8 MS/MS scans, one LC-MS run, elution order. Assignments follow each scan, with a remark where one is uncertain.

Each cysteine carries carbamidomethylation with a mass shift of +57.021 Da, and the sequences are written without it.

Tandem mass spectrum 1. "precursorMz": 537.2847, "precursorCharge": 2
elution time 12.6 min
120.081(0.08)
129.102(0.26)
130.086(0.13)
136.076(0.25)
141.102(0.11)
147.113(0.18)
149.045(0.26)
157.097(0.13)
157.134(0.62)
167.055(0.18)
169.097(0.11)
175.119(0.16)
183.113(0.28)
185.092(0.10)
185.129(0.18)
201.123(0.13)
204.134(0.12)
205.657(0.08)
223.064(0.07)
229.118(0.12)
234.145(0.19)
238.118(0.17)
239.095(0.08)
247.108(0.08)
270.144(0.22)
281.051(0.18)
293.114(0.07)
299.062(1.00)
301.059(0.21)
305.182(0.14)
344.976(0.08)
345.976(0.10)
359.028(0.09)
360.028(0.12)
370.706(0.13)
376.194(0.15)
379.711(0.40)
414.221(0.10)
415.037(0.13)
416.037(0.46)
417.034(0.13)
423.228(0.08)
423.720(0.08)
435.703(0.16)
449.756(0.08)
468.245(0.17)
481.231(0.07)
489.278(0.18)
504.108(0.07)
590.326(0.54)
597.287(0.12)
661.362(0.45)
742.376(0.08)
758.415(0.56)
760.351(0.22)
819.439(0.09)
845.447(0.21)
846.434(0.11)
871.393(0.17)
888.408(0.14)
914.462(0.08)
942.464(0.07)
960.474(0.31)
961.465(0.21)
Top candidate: LDSPSRSPSK
Confidence: high, 90%
Cleavages seen: 6 of 9
Neutral mass: 1072.555 Da
Order not shown by the fragments: S5-P8
Peak labels:
120.081(0.08) "?"
129.102(0.26) "y1-H2O+"
130.086(0.13) "y1-NH3+"
136.076(0.25) "?"
141.102(0.11) "?"
147.113(0.18) "y1+"
149.045(0.26) "?"
157.097(0.13) "?"
157.134(0.62) "?"
167.055(0.18) "?"
169.097(0.11) "?"
175.119(0.16) "?"
183.113(0.28) "?"
185.092(0.10) "?"
185.129(0.18) "?"
201.123(0.13) "a2+"
204.134(0.12) "?"
205.657(0.08) "?"
223.064(0.07) "?"
229.118(0.12) "b2+"
234.145(0.19) "y2+"
238.118(0.17) "?"
239.095(0.08) "?"
247.108(0.08) "?"
270.144(0.22) "?"
281.051(0.18) "?"
293.114(0.07) "?"
299.062(1.00) "?"
301.059(0.21) "?"
305.182(0.14) "?"
344.976(0.08) "?"
345.976(0.10) "?"
359.028(0.09) "?"
360.028(0.12) "?"
370.706(0.13) "y7-H2O++"
376.194(0.15) "?"
379.711(0.40) "y7++"
414.221(0.10) "y8-H2O++"
415.037(0.13) "?"
416.037(0.46) "?"
417.034(0.13) "?"
423.228(0.08) "y8++"
423.720(0.08) "?"
435.703(0.16) "?"
449.756(0.08) "?"
468.245(0.17) "?"
481.231(0.07) "?"
489.278(0.18) "?"
504.108(0.07) "?"
590.326(0.54) "?"
597.287(0.12) "?"
661.362(0.45) "y6+"
742.376(0.08) "?"
758.415(0.56) "y7+"
760.351(0.22) "?"
819.439(0.09) "?"
845.447(0.21) "y8+"
846.434(0.11) "?"
871.393(0.17) "?"
888.408(0.14) "?"
914.462(0.08) "?"
942.464(0.07) "y9-H2O+"
960.474(0.31) "y9+"
961.465(0.21) "?"

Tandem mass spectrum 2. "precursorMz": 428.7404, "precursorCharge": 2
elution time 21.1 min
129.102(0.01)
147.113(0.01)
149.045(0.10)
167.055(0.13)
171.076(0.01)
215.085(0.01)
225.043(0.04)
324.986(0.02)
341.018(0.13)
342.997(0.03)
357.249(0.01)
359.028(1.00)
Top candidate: MPDRPIK
Confidence: very low, 25%
Lower-ranked matches: anything else (moderate, 75%)
Neutral mass: 855.466 Da
Peak labels:
129.102(0.01) "y1-H2O+"
147.113(0.01) "y1+"
149.045(0.10) "?"
167.055(0.13) "?"
171.076(0.01) "?"
215.085(0.01) "?"
225.043(0.04) "?"
324.986(0.02) "?"
341.018(0.13) "?"
342.997(0.03) "?"
357.249(0.01) "y3+"
359.028(1.00) "?"

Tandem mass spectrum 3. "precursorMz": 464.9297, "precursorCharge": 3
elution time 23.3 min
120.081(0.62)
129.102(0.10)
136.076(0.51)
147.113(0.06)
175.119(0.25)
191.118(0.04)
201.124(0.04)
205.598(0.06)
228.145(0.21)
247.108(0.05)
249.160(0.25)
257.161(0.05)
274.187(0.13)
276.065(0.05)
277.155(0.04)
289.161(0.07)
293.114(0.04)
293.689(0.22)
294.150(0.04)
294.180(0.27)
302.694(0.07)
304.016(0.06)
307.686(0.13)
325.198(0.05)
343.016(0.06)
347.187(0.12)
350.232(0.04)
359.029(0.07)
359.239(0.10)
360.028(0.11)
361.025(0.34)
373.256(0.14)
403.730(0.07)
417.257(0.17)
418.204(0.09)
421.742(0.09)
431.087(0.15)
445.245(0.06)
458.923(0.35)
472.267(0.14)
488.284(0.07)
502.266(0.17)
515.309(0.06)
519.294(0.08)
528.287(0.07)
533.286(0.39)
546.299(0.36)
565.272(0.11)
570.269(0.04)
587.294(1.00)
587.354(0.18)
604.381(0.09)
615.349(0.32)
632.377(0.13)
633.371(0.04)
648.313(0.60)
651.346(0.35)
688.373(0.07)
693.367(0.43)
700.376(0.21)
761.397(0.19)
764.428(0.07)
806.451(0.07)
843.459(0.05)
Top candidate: YLLTEAREKNR
Confidence: very low, 35%
Lower-ranked matches: EHRNRLLADIR (very low, 25%); anything else (low, 40%)
The evidence is split between these peptides.
Neutral mass: 1391.767 Da
Peak labels (best match):
120.081(0.62) "?"
129.102(0.10) "?"
136.076(0.51) "immonium Y"
147.113(0.06) "?"
175.119(0.25) "y1+"
191.118(0.04) "?"
201.124(0.04) "?"
205.598(0.06) "?"
228.145(0.21) "?"
247.108(0.05) "?"
249.160(0.25) "a2+"
257.161(0.05) "?"
274.187(0.13) "?"
276.065(0.05) "?"
277.155(0.04) "b2+"
289.161(0.07) "y2+"
293.114(0.04) "?"
293.689(0.22) "?"
294.150(0.04) "?"
294.180(0.27) "?"
302.694(0.07) "?"
304.016(0.06) "?"
307.686(0.13) "?"
325.198(0.05) "?"
343.016(0.06) "?"
347.187(0.12) "?"
350.232(0.04) "?"
359.029(0.07) "?"
359.239(0.10) "?"
360.028(0.11) "?"
361.025(0.34) "?"
373.256(0.14) "?"
403.730(0.07) "?"
417.257(0.17) "y3+"
418.204(0.09) "?"
421.742(0.09) "?"
431.087(0.15) "?"
445.245(0.06) "?"
458.923(0.35) "precursor-H2O+++"
472.267(0.14) "?"
488.284(0.07) "?"
502.266(0.17) "y8++"
515.309(0.06) "?"
519.294(0.08) "?"
528.287(0.07) "y4-H2O+"
533.286(0.39) "?"
546.299(0.36) "y4+"
565.272(0.11) "?"
570.269(0.04) "?"
587.294(1.00) "?"
587.354(0.18) "?"
604.381(0.09) "?"
615.349(0.32) "y10++"
632.377(0.13) "?"
633.371(0.04) "?"
648.313(0.60) "?"
651.346(0.35) "?"
688.373(0.07) "?"
693.367(0.43) "?"
700.376(0.21) "?"
761.397(0.19) "?"
764.428(0.07) "?"
806.451(0.07) "?"
843.459(0.05) "?"
Apparently also in the isolation window: RAPFDLFENRK (3+, m/z 464.92): y1+ 147.11, b2+ 228.15, b3+ 325.20, b4+ 472.27, b5+ 587.29, y5+ 693.37, b6+ 700.38, y6+ 806.45

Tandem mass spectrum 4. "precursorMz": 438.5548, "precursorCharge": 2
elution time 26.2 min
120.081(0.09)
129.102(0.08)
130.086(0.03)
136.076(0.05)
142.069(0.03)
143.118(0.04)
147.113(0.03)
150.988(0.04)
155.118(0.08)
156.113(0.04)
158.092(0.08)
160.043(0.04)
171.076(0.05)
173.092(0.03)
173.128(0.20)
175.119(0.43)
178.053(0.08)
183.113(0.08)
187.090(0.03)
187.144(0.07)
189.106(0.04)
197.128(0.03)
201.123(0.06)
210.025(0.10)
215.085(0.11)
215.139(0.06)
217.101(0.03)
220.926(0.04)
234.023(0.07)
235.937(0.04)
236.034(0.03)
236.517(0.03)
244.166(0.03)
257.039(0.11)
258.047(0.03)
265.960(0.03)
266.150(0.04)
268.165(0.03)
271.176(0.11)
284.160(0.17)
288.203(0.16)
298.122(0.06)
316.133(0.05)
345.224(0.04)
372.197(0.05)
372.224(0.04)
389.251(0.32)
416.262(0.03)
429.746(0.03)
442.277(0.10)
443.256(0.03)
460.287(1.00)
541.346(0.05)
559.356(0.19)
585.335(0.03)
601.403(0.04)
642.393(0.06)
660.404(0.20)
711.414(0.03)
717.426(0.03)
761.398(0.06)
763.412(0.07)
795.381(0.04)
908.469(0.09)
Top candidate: no confident match
Neutral mass: 875.095 Da

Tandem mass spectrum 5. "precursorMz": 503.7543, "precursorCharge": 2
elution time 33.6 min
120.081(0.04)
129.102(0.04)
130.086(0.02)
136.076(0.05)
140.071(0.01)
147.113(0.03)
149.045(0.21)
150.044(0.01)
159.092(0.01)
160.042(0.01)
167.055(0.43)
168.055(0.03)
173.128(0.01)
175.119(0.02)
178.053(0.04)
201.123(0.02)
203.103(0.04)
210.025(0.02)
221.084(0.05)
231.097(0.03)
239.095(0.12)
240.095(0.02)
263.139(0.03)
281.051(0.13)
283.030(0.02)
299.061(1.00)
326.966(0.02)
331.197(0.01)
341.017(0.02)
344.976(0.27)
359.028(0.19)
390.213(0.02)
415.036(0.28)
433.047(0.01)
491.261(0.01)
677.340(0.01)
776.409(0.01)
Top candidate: TEVWTWGK
Confidence: high, 90%
Cleavages seen: 5 of 7
Neutral mass: 1005.494 Da
Order not shown by the fragments: T1-E2, W6-G7
Peak labels:
120.081(0.04) "?"
129.102(0.04) "y1-H2O+"
130.086(0.02) "y1-NH3+"
136.076(0.05) "?"
140.071(0.01) "?"
147.113(0.03) "y1+"
149.045(0.21) "?"
150.044(0.01) "?"
159.092(0.01) "immonium W"
160.042(0.01) "?"
167.055(0.43) "?"
168.055(0.03) "?"
173.128(0.01) "?"
175.119(0.02) "?"
178.053(0.04) "?"
201.123(0.02) "?"
203.103(0.04) "a2+"
210.025(0.02) "?"
221.084(0.05) "?"
231.097(0.03) "b2+"
239.095(0.12) "?"
240.095(0.02) "?"
263.139(0.03) "?"
281.051(0.13) "?"
283.030(0.02) "?"
299.061(1.00) "?"
326.966(0.02) "?"
331.197(0.01) "?"
341.017(0.02) "?"
344.976(0.27) "?"
359.028(0.19) "?"
390.213(0.02) "y3+"
415.036(0.28) "?"
433.047(0.01) "?"
491.261(0.01) "y4+"
677.340(0.01) "y5+"
776.409(0.01) "y6+"

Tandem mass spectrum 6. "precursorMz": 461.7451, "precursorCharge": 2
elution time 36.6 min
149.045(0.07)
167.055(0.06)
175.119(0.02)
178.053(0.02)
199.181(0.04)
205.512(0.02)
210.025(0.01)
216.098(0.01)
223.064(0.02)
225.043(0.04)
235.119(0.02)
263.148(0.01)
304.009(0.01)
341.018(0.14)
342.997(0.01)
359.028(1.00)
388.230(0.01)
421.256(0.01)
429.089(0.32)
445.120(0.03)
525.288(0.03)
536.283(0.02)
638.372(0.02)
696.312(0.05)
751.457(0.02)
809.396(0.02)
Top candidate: LLCDVFR
Confidence: high, 90%
Cleavages seen: 5 of 6
Neutral mass: 921.476 Da
Order not shown by the fragments: V5-F6
Peak labels:
149.045(0.07) "?"
167.055(0.06) "?"
175.119(0.02) "y1+"
178.053(0.02) "?"
199.181(0.04) "a2+"
205.512(0.02) "?"
210.025(0.01) "?"
216.098(0.01) "?"
223.064(0.02) "?"
225.043(0.04) "?"
235.119(0.02) "?"
263.148(0.01) "?"
304.009(0.01) "?"
341.018(0.14) "?"
342.997(0.01) "?"
359.028(1.00) "?"
388.230(0.01) "?"
421.256(0.01) "y3+"
429.089(0.32) "?"
445.120(0.03) "?"
525.288(0.03) "?"
536.283(0.02) "y4+"
638.372(0.02) "?"
696.312(0.05) "y5+"
751.457(0.02) "?"
809.396(0.02) "y6+"
Apparently also in the isolation window: IPHVQGMSQILIHVNR (4+, m/z 461.26): y3+ 388.23, y4+ 525.29, y5+ 638.37, y6+ 751.46

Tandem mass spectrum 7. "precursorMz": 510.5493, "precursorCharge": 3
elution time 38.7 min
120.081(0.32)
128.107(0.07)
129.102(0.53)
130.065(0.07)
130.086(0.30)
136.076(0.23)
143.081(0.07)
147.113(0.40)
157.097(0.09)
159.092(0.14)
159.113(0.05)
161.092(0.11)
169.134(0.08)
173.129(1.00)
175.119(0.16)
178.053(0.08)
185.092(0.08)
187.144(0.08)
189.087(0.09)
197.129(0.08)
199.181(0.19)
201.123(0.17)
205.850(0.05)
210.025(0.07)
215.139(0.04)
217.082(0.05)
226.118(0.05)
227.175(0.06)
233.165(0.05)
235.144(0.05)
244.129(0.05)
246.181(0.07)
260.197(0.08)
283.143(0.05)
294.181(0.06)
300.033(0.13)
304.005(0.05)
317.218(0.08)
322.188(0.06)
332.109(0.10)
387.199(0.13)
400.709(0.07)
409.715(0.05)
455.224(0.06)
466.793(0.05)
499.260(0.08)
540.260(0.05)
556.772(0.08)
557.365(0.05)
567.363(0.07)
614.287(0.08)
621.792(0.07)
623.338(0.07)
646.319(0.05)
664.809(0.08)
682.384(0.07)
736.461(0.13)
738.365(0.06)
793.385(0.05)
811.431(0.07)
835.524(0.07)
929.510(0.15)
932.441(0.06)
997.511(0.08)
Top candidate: unknown
Neutral mass: 1528.626 Da

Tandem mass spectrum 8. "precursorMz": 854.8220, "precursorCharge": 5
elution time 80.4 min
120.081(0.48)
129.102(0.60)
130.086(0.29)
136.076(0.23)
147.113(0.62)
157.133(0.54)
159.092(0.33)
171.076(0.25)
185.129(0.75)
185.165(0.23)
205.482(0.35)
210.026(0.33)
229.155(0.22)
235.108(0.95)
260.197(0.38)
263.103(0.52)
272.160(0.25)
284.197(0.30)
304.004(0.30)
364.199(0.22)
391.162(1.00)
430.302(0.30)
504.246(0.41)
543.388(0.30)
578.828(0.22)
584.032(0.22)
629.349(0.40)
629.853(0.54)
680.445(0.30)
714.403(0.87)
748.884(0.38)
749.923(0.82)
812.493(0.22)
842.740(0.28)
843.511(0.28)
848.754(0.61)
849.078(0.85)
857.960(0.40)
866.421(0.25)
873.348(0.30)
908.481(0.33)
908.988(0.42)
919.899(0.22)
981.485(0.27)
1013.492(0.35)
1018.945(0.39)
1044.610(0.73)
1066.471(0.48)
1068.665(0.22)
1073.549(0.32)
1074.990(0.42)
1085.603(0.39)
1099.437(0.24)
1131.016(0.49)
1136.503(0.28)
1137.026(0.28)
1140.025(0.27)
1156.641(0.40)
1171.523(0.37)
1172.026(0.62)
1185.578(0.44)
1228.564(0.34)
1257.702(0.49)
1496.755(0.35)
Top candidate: DFQLCCQTPTDLHAHFLADALTSEAGLTANQYHLGLLK
Confidence: high, 90%
Cleavages seen: 17 of 37
Neutral mass: 4269.074 Da
Order not shown by the fragments: D1-F2, C5-A20, S23-E24, G26-L27, N30-Q31, G35-L36
Peak labels:
120.081(0.48) "immonium F"
129.102(0.60) "y1-H2O+"
130.086(0.29) "y1-NH3+"
136.076(0.23) "immonium Y"
147.113(0.62) "y1+"
157.133(0.54) "LA-CO internal"
159.092(0.33) "?"
171.076(0.25) "?"
185.129(0.75) "LA internal"
185.165(0.23) "?"
205.482(0.35) "?"
210.026(0.33) "?"
229.155(0.22) "?"
235.108(0.95) "a2+"
260.197(0.38) "y2+"
263.103(0.52) "b2+"
272.160(0.25) "GLT internal"
284.197(0.30) "LGL internal"
304.004(0.30) "?"
364.199(0.22) "?"
391.162(1.00) "b3+"
430.302(0.30) "y4+"
504.246(0.41) "b4+"
543.388(0.30) "y5+"
578.828(0.22) "y10++"
584.032(0.22) "?"
629.349(0.40) "y11++"
629.853(0.54) "y11++ isotope"
680.445(0.30) "y6+"
714.403(0.87) "y13++"
748.884(0.38) "?"
749.923(0.82) "y14++"
812.493(0.22) "?"
842.740(0.28) "?"
843.511(0.28) "y7+"
848.754(0.61) "?"
849.078(0.85) "?"
857.960(0.40) "y16++"
866.421(0.25) "?"
873.348(0.30) "?"
908.481(0.33) "y17++"
908.988(0.42) "y17++ isotope"
919.899(0.22) "?"
981.485(0.27) "?"
1013.492(0.35) "?"
1018.945(0.39) "?"
1044.610(0.73) "?"
1066.471(0.48) "?"
1068.665(0.22) "?"
1073.549(0.32) "?"
1074.990(0.42) "?"
1085.603(0.39) "y9+"
1099.437(0.24) "?"
1131.016(0.49) "?"
1136.503(0.28) "?"
1137.026(0.28) "?"
1140.025(0.27) "?"
1156.641(0.40) "y10+"
1171.523(0.37) "b20++"
1172.026(0.62) "b20++ isotope"
1185.578(0.44) "?"
1228.564(0.34) "?"
1257.702(0.49) "y11+"
1496.755(0.35) "?"

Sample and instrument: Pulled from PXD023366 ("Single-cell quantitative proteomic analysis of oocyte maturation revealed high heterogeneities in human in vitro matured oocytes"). The origin of the sample is Homo sapiens. The enzyme used for digestion was trypsin. Mass spectrometer: Q Exactive HF. Fragmentation method: HCD.